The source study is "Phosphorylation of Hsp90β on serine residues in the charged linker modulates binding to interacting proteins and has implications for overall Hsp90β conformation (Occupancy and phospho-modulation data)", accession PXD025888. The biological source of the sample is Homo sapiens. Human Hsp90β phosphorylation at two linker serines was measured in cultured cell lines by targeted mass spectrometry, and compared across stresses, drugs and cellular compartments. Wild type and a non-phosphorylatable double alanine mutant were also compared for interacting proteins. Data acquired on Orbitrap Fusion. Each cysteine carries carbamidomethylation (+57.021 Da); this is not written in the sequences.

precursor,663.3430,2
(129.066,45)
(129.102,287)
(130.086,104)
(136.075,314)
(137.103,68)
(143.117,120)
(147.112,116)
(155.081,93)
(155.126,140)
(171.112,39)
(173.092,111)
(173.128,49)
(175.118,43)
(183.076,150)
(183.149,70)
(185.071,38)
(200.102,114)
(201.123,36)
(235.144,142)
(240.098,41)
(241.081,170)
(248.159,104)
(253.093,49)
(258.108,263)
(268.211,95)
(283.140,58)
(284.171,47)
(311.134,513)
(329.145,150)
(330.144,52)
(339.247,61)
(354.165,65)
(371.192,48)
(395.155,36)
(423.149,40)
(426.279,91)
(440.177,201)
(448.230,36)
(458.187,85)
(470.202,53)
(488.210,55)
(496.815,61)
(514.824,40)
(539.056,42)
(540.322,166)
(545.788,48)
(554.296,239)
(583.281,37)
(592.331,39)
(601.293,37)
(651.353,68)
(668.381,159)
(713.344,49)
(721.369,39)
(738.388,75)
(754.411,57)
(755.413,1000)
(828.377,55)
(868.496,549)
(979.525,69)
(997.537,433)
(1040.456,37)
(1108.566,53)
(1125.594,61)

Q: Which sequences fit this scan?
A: EAQELSQNSAIK[Label:13C(6)15N(2)], high

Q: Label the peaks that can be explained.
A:
y1 155.126
a2 173.092
int. LS-CO 173.128
b2-H2O 183.076
int. AQ 200.102
int. LS 201.123
int. QE-H2O 240.098
int. QE 258.108
y2 268.211
b3-H2O 311.134
b3 329.145
int. SQN 330.144
y3 339.247
int. QEL 371.192
y4 426.279
b4-H2O 440.177
b4 458.187
y5 540.322
y10-H2O^2 554.296
y6-NH3 651.353
y6 668.381
y7-NH3 738.388
y7 755.413
y8 868.496
y9-H2O 979.525
y9 997.537
b10-H2O 1040.456
y10-NH3 1108.566
y10 1125.594

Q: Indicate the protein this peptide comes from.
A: Nucleolar RNA helicase 2 (DDX21, Q9NR30), residues 450 to 461.